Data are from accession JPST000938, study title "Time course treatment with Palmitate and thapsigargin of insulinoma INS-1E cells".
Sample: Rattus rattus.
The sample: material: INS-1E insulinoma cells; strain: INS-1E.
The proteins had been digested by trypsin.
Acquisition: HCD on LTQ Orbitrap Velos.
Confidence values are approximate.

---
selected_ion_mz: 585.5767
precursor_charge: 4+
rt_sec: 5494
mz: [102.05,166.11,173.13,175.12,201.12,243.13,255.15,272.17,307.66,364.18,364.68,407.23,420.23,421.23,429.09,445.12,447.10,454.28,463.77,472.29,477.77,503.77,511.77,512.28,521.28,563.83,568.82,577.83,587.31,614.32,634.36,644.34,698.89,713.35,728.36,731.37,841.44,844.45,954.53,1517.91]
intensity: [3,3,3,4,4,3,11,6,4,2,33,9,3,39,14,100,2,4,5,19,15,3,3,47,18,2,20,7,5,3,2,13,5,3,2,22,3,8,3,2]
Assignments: 102.05 [immonium E] | 173.13 [int(IS-CO)] | 175.12 [y1] | 201.12 [int(IS)] | 243.13 [int(LE)] | 255.15 [y2-NH3] | 272.17 [y2] | 307.66 [b3++] | 364.68 [b4++] | 420.23 [b1] | 421.23 [b5++] | 454.28 [y4-H2O] | 472.29 [y4] | 477.77 [b6++] | 512.28 [b7-H2O++] | 521.28 [b7++] | 568.82 [b8-H2O++] | 577.83 [b8++] | 587.31 [y5] | 614.32 [b3] | 634.36 [b9++] | 644.34 [y6] | 698.89 [b10++] | 713.35 [y7-H2O] | 728.36 [b4] | 731.37 [y7] | 841.44 [b5] | 844.45 [y8] | 954.53 [b6]
Match: (itraq8)-DGHNLISLLEVLSGDSLPR, 99%
Modified residues: an iTRAQ 8-plex tag on the N-terminus | Chemical formula: C95[13C]7H171N28[15N]O33 | Mass error: -1.0 ppm | Intensity explained: 68% | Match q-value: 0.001 | Source protein: Plectin (Plec, P30427) | Protein positions: 215-233 | Measured neutral mass: 2338.278 Da